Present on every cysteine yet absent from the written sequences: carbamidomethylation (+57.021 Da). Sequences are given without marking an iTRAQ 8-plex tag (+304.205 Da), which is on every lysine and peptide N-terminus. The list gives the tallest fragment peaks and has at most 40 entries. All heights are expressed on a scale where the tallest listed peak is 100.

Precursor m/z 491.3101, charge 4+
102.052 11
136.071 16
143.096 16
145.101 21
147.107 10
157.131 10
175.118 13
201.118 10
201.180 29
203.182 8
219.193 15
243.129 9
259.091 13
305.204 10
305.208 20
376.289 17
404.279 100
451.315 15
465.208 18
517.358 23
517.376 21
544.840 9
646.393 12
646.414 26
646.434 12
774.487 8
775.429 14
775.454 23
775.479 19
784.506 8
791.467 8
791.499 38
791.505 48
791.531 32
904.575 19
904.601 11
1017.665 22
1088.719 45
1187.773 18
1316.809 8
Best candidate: VLEEVALIPSKR
ID confidence: 99%
Modifications: only the fixed ones | Chemical formula: C75[13C]14H156N22[15N]2O24 | Calculated mass: 1961.2135 Da | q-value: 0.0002 | Precursor neutral mass: 1961.211 Da | Residues the ladder does not order: P9-K11
Labelled peaks: 404.279: b1 | 791.505: y4 | 1088.719: y7 | 646.414: b3 | 517.358: b2 | 775.454: b4 | 1017.665: y6 | 1187.773: y8 | 376.289: a1 | 259.091: internal EE | 175.118: y1 | 904.601: y5 | 1316.809: y9 | 774.487: y4-NH3

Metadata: The sample material stems from Arachis hypogaea. Sample details: run type: fraction series; material: shell; extract: high-pH reversed-phase peptide fraction; itraq channels: mixed treatment conditions. Proteins were subjected to digestion with trypsin. What were the spectra measured on? TripleTOF 5600.